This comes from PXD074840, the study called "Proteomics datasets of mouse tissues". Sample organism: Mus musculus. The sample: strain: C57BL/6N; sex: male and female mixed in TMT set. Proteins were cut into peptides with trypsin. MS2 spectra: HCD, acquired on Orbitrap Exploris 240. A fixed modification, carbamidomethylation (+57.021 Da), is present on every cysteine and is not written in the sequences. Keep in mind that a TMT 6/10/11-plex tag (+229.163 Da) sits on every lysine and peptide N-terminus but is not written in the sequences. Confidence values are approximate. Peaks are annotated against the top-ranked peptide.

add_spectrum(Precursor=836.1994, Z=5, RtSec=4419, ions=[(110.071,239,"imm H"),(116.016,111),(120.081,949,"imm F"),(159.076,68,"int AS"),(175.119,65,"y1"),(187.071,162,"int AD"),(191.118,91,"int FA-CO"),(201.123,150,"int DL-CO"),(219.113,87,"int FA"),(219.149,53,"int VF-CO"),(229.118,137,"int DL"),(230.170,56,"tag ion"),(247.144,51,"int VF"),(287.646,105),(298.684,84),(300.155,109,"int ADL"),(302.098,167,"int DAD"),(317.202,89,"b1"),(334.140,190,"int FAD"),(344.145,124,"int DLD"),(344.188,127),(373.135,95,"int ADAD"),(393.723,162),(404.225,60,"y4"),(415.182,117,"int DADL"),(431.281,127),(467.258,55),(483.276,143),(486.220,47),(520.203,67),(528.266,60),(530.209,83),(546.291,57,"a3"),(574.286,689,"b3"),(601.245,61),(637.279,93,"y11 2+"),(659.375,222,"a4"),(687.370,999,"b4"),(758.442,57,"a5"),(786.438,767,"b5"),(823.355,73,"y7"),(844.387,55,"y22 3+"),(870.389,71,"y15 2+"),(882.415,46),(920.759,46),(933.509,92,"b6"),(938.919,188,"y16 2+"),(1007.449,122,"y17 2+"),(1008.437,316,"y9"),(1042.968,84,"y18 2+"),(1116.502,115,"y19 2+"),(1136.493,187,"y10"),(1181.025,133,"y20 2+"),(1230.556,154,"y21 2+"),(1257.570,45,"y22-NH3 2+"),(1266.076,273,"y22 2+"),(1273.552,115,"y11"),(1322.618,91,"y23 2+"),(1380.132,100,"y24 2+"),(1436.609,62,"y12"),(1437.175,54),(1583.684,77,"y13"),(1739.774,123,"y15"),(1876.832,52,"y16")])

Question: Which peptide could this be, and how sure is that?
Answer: SPCIVFADADLDIAVEFAHHGVFYHQGQCCVAASR (99%)

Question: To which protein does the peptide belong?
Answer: Aldehyde dehydrogenase 1A1 (Aldh1a1, P24549), residues 274 to 308.

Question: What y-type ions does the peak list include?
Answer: y1, y4, y7, y9, y10, y11, y12, y13, y15, y16, y17, y18, y19, y20, y21, y22, y23 and y24.

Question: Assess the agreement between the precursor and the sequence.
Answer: The theoretical m/z is 836.1994, which gives an error of 0.0 ppm.